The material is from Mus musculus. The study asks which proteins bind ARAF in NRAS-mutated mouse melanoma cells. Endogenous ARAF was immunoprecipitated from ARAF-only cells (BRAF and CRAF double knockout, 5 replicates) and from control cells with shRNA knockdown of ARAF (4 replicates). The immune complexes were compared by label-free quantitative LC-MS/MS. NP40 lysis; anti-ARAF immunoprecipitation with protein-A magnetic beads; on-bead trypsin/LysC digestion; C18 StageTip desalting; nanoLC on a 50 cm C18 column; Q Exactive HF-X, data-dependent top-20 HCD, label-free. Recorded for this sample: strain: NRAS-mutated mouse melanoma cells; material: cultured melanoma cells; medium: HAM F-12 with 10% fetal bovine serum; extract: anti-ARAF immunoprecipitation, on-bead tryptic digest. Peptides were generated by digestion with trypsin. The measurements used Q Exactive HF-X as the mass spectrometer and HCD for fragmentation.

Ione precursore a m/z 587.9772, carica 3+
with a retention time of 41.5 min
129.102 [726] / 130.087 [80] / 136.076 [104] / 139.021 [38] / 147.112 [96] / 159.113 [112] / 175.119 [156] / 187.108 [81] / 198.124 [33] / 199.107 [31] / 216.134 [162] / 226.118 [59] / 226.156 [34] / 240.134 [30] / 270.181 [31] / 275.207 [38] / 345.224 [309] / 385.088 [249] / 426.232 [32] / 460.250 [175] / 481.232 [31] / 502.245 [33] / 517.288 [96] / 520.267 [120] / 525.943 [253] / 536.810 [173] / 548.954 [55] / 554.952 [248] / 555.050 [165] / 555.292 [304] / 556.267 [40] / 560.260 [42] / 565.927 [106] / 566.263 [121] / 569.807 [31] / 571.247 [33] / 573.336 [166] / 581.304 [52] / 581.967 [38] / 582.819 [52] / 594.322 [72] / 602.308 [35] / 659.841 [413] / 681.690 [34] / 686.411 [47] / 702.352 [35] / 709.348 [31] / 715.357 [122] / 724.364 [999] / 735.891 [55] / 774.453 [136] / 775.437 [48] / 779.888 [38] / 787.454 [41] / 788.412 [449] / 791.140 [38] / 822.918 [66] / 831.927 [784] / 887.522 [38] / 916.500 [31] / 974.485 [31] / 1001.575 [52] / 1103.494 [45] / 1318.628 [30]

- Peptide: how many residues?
  Number of residues: 15.

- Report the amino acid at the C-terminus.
  Arginine [R].

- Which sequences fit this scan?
  1) VSKEMDRETLIDVAR 0.99

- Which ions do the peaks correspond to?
  159.113,a2
175.119,y1
187.108,b2
198.124,SK-H2O internal
216.134,SK internal
345.224,y3
426.232,b4-H2O
460.250,y4
525.943,y13+++
536.810,y9++
554.952,y14+++
555.292,y14+++ iso1
573.336,y5
581.967,p-H2O+++
594.322,y10++
659.841,y11++
709.348,b12++
715.357,y12-H2O++
724.364,y12++
788.412,y13++
822.918,y14-H2O++
831.927,y14++
916.500,y8